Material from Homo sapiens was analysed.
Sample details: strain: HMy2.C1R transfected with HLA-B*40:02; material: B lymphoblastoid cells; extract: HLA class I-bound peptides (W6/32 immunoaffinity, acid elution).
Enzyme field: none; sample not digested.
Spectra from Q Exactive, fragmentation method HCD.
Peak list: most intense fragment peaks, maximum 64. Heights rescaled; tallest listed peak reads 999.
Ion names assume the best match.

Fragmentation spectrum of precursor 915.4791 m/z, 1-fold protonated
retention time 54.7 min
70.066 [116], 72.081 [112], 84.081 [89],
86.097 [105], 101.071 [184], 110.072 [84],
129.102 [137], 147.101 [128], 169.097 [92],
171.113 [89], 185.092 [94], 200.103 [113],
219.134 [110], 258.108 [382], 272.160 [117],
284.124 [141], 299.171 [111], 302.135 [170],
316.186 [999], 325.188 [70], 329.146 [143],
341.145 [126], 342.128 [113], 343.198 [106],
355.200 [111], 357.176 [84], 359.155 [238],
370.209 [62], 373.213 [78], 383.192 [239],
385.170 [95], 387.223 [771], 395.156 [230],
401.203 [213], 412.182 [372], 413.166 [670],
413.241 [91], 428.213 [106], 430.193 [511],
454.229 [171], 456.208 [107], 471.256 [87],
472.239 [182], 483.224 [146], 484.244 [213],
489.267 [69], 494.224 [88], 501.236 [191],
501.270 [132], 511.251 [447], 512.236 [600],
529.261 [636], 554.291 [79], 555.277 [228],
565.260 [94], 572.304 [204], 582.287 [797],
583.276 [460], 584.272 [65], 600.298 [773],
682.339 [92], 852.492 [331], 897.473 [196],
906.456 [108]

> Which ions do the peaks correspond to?
219.13: y2
316.19: y3
387.22: y4
258.11: b2
359.16: b3
430.19: b4
529.26: b5
600.30: b6
412.18: b4-H2O
413.17: b4-NH3
511.25: b5-H2O
512.24: b5-NH3
582.29: b6-H2O
583.28: b6-NH3
101.07: a1
572.30: a6
897.47: prec-H2O
169.10: internal-AP
171.11: internal-AV
185.09: internal-PS
272.16: internal-TAV
284.12: internal-ETA-H2O
302.14: internal-ETA
343.20: internal-TAVA
355.20: internal-VAPS
401.20: internal-ETAV
70.07: immonium P
72.08: immonium V
86.10: immonium L/I

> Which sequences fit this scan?
QETAVAPSL [0.99]

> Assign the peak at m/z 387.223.
m/z 387.223 represents y4, namely the last 4 residues (APSL), charge 1+.

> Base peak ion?
The peak at m/z 316.186 is assigned to y3, which represents the last 3 residues (PSL), charge 1+.

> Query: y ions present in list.
y2, y3 and y4.

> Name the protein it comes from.
Microtubule-associated protein RP/EB family member 1 (MAPRE1, Q15691), residues 133 to 141.